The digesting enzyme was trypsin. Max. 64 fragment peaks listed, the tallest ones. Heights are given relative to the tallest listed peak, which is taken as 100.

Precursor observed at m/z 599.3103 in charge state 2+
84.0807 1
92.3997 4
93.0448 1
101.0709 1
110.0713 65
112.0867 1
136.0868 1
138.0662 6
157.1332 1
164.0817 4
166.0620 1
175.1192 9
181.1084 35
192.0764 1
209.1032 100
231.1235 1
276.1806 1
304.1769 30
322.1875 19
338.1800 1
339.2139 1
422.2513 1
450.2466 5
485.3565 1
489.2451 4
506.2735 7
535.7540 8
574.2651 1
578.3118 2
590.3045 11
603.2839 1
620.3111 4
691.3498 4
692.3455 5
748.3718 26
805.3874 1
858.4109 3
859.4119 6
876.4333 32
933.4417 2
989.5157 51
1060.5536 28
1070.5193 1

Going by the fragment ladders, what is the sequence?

Precursor m/z = 599.3103, charge = 2+, neutral mass = 1196.606 Da.

y-ion series, C-terminus onward, starting at 19.018 (water plus a proton):
y1 175.1192: +156.1014 = R
y2 338.1800: +163.0608 = Y
y4 506.2735: +168.0935 = a gap consistent with A + P
y5 620.3111: +114.0376 = N
y6 691.3498: +71.0387 = A
y7 748.3718: +57.0220 = G
y8 876.4333: +128.0615 = Q
y9 989.5157: +113.0824 = L/I
y10 1060.5536: +71.0379 = A
The whole peptide (MH+) lies 137.06 above the last y ion, matching H

The b ladder begins at 1.007 (a proton) and is read from the N-terminus:
b2 209.1032: +208.0959 = a gap consistent with A + H
b3 322.1875: +113.0843 = L/I
b4 450.2466: +128.0591 = Q
b(n) 578.3118: +128.0652 = a gap consistent with Q, or A + G
b(n) 692.3455: +114.0337 = N

That gives HALQGAN<gap 168.0935>YR; these steps do not settle the rest. I and L are not distinguished.

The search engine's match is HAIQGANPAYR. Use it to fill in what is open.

- PA: calculated 168.090, observed 168.0935
Peptide mass: 1196.605 Da (calculated).

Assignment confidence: 0.99
Annotated peaks: 175.12: y1+, 338.18: y2+, 506.27: y4+, 620.31: y5+, 691.35: y6+, 748.37: y7+, 876.43: y8+, 989.52: y9+, 1060.55: y10+, 209.10: b2+, 322.19: b3+, 450.25: b4+, 578.31: b6+, 692.35: b7+, 489.25: y4-NH3+, 603.28: y5-NH3+, 859.41: y8-NH3+, 304.18: b3-H2O+, 181.11: a2+, 422.25: a4+, 590.30: precursor-H2O++, 101.07: immonium Q, 110.07: immonium H, 112.09: immonium R-NH3